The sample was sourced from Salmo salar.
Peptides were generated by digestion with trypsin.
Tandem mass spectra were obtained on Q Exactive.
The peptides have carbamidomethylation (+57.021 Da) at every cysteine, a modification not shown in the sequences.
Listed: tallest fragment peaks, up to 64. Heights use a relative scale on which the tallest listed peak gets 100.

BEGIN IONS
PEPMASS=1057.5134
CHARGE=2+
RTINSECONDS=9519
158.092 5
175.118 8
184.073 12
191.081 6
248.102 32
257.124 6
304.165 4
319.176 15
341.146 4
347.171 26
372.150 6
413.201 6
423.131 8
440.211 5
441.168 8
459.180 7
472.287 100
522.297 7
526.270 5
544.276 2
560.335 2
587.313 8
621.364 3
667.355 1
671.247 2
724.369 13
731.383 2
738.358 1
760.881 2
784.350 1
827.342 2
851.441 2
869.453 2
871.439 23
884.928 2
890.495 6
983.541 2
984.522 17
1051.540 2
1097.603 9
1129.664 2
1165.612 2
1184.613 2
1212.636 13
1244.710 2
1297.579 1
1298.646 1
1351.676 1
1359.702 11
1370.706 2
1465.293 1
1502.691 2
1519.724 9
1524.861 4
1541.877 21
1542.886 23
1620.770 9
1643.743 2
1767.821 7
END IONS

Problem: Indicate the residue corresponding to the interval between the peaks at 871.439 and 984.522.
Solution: That is a gap of 113.083, so it matches leucine or isoleucine (L/I) (residue mass 113.084).

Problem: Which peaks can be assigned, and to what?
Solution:
  175.118 y1
  472.287 y4
  587.313 y5
  724.369 y6
  871.439 y7
  984.522 y8
  1097.603 y9
  1212.636 y10
  1359.702 y11
  1519.724 y12
  1620.770 y13
  191.081 b1
  248.102 b2
  347.171 b3
  158.092 y1-NH3
  1502.691 y12-NH3
  319.176 a3
  304.165 internal-GVF
  413.201 internal-DPTV
  423.131 internal-CFD

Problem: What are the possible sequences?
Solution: (+43.01)-FGVFTCFDILFHDPTVR [fairly confident]

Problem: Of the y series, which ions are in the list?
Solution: y1, y4, y5, y6, y7, y8, y9, y10, y11, y12 and y13.

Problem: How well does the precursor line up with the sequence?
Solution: Taking 1057.5118 as the calculated m/z, the error equals +1.5 ppm.